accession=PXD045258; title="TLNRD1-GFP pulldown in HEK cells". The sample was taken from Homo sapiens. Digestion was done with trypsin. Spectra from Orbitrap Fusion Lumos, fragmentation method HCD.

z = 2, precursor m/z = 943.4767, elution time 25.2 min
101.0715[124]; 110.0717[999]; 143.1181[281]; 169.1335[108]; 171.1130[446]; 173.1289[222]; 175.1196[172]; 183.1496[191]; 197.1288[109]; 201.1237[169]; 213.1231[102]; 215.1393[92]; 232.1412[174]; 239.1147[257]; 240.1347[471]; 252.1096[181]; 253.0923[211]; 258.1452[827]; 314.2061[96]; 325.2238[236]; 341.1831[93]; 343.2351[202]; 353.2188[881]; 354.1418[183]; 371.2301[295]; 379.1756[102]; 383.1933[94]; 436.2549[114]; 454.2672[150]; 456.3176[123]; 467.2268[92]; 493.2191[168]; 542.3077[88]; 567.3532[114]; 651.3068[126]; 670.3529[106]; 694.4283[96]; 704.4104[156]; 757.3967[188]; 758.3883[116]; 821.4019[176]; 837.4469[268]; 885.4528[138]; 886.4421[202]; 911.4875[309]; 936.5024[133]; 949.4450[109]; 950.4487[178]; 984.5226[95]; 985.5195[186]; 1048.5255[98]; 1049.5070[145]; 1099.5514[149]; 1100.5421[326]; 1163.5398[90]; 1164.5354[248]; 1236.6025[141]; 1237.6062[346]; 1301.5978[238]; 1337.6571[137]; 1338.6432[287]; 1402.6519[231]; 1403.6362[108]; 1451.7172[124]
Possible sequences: {"GLSILTHDVQ[+0.9840]SQLNM[+15.9949]GR": 0.95}
Modified residues: deamidation on Q10 and oxidation on M15; Elemental formula: C78H132N24O28S; Monoisotopic mass: 1884.9364 Da; Precursor mass error: +1.3 ppm; Explained intensity: 73%; Bond coverage: 13 of 16; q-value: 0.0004; Protein match: Talin rod domain-containing protein 1 (TLNRD1, Q9H1K6); Location: 88-104; Protein's organism: Homo sapiens; Observed mass: 1884.939 Da; Residues the ladder does not order: G1-L2, S11-L13
Peak assignments: 110.0717 (H immonium), 353.2188 (b4-H2O+), 258.1452 (b3+), 240.1347 (b3-H2O+), 171.1130 (b2+), 1100.5421 (y10-CH4SO+), 371.2301 (b4+), 1338.6432 (y12-CH4SO+), 143.1181 (a2+), 837.4469 (b8+), 239.1147 (int(TH)), 1164.5354 (y10+), 1301.5978 (y11+), 1402.6519 (y12+), 173.1289 (int(LS-CO)), 253.0923 (int(HD)), 886.4421 (y8-CH4SO+), 343.2351 (a4+), 757.3967 (y7-CH4SO+), 354.1418 (int(THD)), 950.4487 (y8+), 821.4019 (y7+), 232.1412 (y2+), 175.1196 (y1+), 201.1237 (int(LS)), 493.2191 (y4+), 704.4104 (b7-H2O+), 1049.5070 (y9+), 936.5024 (b9+), 651.3068 (y11++), 101.0715 (Q immonium), 567.3532 (b6-H2O+), 197.1288 (int(LT-H2O)), 379.1756 (y3+), 1048.5255 (b10-NH3+), 314.2061 (int(LSI)), 467.2268 (int(LTHD)), 215.1393 (int(LT)), 542.3077 (y5-CH4SO+)